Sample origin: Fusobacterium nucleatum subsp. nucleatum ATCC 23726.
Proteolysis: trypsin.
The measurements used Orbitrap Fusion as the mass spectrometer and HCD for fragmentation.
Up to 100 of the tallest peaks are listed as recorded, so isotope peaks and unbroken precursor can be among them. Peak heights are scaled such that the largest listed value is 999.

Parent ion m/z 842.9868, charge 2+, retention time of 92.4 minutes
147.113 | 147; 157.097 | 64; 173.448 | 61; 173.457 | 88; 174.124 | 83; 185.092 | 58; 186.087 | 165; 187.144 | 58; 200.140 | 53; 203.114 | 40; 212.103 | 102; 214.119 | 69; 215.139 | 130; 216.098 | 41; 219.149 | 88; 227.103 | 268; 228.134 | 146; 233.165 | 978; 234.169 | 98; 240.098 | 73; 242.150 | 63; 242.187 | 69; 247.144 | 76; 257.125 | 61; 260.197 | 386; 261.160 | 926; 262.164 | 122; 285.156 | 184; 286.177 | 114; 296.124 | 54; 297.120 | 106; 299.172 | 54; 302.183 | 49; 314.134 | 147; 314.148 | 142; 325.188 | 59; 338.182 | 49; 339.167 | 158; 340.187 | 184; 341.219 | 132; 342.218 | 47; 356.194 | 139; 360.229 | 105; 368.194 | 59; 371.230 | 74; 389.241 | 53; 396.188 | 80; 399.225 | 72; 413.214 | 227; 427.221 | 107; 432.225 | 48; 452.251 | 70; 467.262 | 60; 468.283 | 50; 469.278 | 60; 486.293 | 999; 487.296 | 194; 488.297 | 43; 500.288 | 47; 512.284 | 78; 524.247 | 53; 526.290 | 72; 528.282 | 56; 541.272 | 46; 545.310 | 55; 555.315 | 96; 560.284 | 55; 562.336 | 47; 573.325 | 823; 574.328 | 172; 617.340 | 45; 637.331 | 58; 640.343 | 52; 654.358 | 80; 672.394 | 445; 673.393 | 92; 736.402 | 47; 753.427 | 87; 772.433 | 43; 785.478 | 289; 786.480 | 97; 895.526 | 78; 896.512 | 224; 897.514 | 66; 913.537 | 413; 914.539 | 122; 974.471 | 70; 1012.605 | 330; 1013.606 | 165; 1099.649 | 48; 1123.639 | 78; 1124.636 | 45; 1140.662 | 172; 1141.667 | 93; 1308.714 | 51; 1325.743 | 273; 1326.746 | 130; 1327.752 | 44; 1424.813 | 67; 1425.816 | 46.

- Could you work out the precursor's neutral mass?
  1683.959 Da, calculated as (m/z − 1.00728) × 2.

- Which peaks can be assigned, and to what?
    147.113 y1
  260.197 y2
  389.241 y3
  486.293 y4
  573.325 y5
  672.394 y6
  785.478 y7
  913.537 y8
  1012.605 y9
  1140.662 y10
  1325.743 y12
  1424.813 y13
  261.160 b2
  360.229 b3
  545.310 b5
  772.433 b7
  242.187 y2-H2O
  371.230 y3-H2O
  468.283 y4-H2O
  555.315 y5-H2O
  895.526 y8-H2O
  896.512 y8-NH3
  1123.639 y10-NH3
  1308.714 y12-NH3
  528.282 b5-NH3
  233.165 a2
  157.097 internal-VG
  185.092 internal-SP
  186.087 internal-GQ
  200.140 internal-QV-CO
  219.149 internal-FV-CO
  227.103 internal-PE
  228.134 internal-QV
  242.150 internal-QI
  247.144 internal-FV
  257.125 internal-QQ
  285.156 internal-VGQ
  296.124 internal-SPE-H2O
  314.134 internal-SPE
  314.148 internal-GQQ
  340.187 internal-PEI
  341.219 internal-VQI
  356.194 internal-QQV
  413.214 internal-VGQQ
  427.221 internal-SPEI
  432.225 internal-FVGQ
  469.278 internal-QVQI
  234.169 a2+i
  262.164 b2+i
  487.296 y4+i
  488.297 y4+2i
  574.328 y5+i
  673.393 y6+i
  786.480 y7+i
  897.514 y8-NH3+i
  914.539 y8+i
  1013.606 y9+i
  1124.636 y10-NH3+i
  1141.667 y10+i
  1326.746 y12+i
  1327.752 y12+2i
  1425.816 y13+i

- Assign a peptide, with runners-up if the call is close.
  LFVGQQVQIVSPEIK
How sure: 0.99
Close rivals: none

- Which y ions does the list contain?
  y1, y2, y3, y4, y5, y6, y7, y8, y9, y10, y12 and y13.

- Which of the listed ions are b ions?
  b2, b3, b5 and b7.

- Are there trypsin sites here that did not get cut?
  No site was missed.

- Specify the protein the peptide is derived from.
  Peptidase, U32 family (yegQ, D5RCV1), residues 347 to 361.